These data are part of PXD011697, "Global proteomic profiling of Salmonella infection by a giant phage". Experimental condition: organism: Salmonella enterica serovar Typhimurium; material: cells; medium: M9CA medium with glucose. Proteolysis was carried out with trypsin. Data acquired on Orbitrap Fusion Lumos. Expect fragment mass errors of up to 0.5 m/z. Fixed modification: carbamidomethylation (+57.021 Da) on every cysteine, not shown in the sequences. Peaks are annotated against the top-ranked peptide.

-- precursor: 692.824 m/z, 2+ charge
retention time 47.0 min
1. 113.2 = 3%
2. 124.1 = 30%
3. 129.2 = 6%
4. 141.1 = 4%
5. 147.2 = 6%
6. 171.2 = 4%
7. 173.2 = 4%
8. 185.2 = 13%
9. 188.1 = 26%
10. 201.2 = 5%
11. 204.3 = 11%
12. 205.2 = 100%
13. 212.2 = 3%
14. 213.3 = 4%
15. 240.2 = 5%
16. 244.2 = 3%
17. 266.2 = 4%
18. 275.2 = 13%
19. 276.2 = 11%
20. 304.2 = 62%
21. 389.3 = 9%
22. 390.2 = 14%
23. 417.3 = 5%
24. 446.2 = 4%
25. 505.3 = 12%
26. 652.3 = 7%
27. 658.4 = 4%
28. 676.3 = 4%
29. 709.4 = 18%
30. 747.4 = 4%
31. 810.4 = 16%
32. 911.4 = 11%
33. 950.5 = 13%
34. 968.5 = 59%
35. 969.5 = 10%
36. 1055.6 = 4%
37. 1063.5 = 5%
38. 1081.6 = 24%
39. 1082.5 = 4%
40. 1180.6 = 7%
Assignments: 147.2 y1, 204.3 y2, 275.2 y3, 390.2 y4, 505.3 y5, 652.3 y6, 709.4 y7, 810.4 y8, 911.4 y9, 968.5 y10, 1081.6 y11, 1180.6 y12, 205.2 b2, 304.2 b3, 417.3 b4, 676.3 b7, 129.2 y1-H2O, 950.5 y10-H2O, 1063.5 y11-H2O, 188.1 b2-NH3, 658.4 b7-H2O, 389.3 a4, 446.2 a5, 969.5 y10 13C
Best match: GM(ox)VIGTTGFDDAGK
Probability correct: 99%
Modifications: oxidation on M2
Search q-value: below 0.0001